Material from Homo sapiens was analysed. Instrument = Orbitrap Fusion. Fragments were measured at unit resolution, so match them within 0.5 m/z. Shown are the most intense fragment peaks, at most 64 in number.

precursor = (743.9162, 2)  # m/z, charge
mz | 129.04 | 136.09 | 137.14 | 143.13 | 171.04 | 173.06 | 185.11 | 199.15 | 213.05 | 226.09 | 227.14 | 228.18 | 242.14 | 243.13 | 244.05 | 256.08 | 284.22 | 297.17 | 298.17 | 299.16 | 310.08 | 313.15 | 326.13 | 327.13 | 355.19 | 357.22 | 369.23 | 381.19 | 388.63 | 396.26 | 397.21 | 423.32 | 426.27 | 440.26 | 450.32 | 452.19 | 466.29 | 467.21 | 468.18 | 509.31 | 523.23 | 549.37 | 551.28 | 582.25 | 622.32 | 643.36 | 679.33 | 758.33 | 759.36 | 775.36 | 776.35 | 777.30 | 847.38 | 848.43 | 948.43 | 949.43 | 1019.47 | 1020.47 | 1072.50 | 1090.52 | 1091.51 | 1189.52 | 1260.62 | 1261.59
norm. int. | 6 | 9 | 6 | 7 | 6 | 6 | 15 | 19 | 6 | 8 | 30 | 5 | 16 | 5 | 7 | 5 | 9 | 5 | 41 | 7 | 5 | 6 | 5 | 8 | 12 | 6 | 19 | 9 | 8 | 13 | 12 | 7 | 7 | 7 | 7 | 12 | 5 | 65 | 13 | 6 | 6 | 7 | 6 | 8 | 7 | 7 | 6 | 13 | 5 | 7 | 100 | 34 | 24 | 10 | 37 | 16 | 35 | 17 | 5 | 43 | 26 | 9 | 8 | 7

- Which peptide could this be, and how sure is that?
    LLAVAATAPPDAPNR[Label:13C(6)15N(4)], very high

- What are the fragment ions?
  185.11,y1
199.15,a2
227.14,b2
298.17,b3
299.16,y2
369.23,a4
388.63,y7++
396.26,y3
397.21,b4
440.26,a5
467.21,y4
582.25,y5
622.32,b7-H2O
679.33,y6
758.33,y7-H2O
776.35,y7
777.30,y7 iso1
847.38,y8
848.43,y8 iso1
948.43,y9
949.43,y9 iso1
1019.47,y10
1072.50,y11-H2O
1090.52,y11
1189.52,y12
1260.62,y13
1261.59,y13 iso1

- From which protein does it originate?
  Vinculin (VCL, P18206), residues 608 to 622.